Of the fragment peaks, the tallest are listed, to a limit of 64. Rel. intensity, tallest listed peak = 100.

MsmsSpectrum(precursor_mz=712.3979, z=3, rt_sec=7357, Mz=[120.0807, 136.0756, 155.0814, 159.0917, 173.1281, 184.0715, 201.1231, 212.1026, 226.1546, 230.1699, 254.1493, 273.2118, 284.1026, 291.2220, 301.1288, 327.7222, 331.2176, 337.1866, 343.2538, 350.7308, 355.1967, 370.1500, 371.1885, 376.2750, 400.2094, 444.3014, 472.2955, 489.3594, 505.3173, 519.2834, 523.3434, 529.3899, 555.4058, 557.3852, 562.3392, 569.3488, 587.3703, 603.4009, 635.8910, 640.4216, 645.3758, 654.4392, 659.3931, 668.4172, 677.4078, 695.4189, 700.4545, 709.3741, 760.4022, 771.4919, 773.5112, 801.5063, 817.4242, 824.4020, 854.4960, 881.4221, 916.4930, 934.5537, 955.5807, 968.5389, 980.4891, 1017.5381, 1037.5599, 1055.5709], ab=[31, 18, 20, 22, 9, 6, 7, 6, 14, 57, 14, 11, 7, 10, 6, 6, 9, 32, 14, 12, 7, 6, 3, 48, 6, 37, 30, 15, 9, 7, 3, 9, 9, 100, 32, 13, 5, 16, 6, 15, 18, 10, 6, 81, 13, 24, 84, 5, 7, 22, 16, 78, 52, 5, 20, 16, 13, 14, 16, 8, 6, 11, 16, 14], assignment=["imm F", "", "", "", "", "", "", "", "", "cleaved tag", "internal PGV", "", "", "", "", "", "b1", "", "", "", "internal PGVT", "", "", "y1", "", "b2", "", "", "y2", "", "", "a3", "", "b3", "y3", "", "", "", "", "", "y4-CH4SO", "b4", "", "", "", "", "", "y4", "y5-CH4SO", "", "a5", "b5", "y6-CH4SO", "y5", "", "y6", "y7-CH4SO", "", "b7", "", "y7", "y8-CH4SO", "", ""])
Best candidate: (tmt)-TLLPFPGVTVGDM(ox)GEK(tmt) (99%)
Precursor error: -1.5 ppm | Matched intensity: 49% | Cleavages seen: 13 of 15 | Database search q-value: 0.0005 | Organism: Drosophila melanogaster

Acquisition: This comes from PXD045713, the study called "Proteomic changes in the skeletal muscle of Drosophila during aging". Taxonomy: Drosophila melanogaster. Sample details: run type: fraction series; strain: w1118; material: thorax (skeletal muscle), male; mixed conditions: age 1 week and 8 weeks; fraction: 10. Proteolytic enzyme: trypsin. Note that the data were acquired on Orbitrap Fusion with HCD fragmentation.